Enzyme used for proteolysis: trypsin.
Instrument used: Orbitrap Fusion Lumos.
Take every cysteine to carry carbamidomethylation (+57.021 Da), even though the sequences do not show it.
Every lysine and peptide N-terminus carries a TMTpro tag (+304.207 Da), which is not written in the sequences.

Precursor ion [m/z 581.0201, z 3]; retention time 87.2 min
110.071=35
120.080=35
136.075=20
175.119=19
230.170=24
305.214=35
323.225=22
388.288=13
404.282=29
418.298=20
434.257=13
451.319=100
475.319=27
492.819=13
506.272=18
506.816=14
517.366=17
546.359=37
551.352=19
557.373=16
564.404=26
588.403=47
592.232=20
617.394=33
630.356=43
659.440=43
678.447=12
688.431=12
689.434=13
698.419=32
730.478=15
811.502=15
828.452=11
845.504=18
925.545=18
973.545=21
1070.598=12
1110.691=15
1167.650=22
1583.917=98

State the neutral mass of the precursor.
Taking the proton mass 1.00728 off the m/z and then multiplying by 3 gives 1740.038 Da.

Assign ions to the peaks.
y1 (175.119) | y6 (630.356) | y9 (973.545) | y10 (1070.598) | y11 (1167.650) | b6++ (506.816) | b2-NH3 (557.373) | Imm-F (120.080) | whole tag (305.214)

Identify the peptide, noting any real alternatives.
RLPPPFVPTLSGR
Confidence: 95%
Alternative assignments: none
Apparently also in the isolation window: VFFINHNIK (3+, m/z 580.69): y1 (451.319) | b2 (551.352) | y2 (564.404) | y3 (678.447) | b3 (698.419) | b4 (811.502) | b5 (925.545)